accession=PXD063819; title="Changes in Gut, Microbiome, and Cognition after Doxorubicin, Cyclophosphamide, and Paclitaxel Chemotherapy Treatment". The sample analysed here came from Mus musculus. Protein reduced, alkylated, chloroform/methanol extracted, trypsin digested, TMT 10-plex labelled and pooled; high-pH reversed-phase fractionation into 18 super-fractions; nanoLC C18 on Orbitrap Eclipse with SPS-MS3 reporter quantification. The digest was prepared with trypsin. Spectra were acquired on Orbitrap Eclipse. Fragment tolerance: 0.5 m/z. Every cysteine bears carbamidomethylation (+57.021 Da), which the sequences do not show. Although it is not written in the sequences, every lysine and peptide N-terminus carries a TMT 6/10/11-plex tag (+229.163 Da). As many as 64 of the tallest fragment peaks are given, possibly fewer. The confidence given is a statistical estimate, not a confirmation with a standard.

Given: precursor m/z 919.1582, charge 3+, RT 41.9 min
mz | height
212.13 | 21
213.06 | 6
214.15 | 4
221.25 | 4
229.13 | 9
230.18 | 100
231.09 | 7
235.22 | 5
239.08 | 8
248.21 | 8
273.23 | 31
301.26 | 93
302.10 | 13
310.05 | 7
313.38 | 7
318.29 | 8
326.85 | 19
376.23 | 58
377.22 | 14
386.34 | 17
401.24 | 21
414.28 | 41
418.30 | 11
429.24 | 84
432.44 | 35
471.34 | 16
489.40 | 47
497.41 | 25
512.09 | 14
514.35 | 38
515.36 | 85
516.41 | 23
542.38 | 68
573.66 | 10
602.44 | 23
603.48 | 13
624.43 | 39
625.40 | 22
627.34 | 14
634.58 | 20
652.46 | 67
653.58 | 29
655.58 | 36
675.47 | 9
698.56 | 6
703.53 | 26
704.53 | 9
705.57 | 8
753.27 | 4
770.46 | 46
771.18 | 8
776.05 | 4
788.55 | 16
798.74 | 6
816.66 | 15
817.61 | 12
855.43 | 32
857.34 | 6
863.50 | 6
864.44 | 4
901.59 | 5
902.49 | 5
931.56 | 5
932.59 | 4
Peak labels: 376.23 y(1)+ +K | 489.40 y(2)+ +L | 602.44 y(3)+ +L | 703.53 y(4)+ +T | 816.66 y(5)+ +L | 931.56 y(6)+ +D | 301.26 b(1)+ +A | 414.28 b(2)+ +I | 515.36 b(3)+ +T | 652.46 b(4)+ +H | 326.85 b(4)++ | 863.50 b(6)+ +PN | 432.44 b(6)++ | 471.34 y(2)-H2O+ | 497.41 b(3)-H2O+ | 273.23 a(1)+ | 386.34 a(2)+ | 377.22 y(1)+ 13C | 516.41 b(3)+ 13C | 653.58 b(4)+ 13C | 864.44 b(6)+ 13C
Interpretation: AITHPNWNANTM(ox)NNDLTLLK
Posterior probability: 99%
Could also be: none found
Modifications: oxidation on M12; Chemical formula: C115[13C]8H197N31[15N]2O36S; Calculated monoisotopic mass: 2754.4529 Da; Mass error: -0.0 ppm; Explained intensity: 47%; Backbone bonds with an ion: 11 of 19; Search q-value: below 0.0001; Protein: Chymopasin (Ctrl, Q9ER05); Residues: 107-126; Protein's organism: Mus musculus; Order not shown by the fragments: P5-N6, W7-N14